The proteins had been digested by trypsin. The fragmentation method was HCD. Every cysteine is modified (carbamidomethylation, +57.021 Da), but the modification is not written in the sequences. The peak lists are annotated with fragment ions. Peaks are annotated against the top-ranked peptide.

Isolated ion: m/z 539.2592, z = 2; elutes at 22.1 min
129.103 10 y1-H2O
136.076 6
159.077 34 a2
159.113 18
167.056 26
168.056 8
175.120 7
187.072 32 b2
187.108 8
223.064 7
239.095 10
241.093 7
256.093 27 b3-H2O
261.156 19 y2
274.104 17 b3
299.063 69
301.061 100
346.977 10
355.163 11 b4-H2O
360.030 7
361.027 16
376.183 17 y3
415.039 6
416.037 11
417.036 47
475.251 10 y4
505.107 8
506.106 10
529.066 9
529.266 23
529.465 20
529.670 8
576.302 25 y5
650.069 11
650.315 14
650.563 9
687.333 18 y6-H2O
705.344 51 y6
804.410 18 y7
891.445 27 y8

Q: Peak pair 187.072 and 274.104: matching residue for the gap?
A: The distance between the peaks is 87.032, which fits the residue mass of serine (S), 87.032.

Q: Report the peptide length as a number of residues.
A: Number of residues: 10.

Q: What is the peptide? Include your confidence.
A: N(+0.98)ASVETVDNK - 99%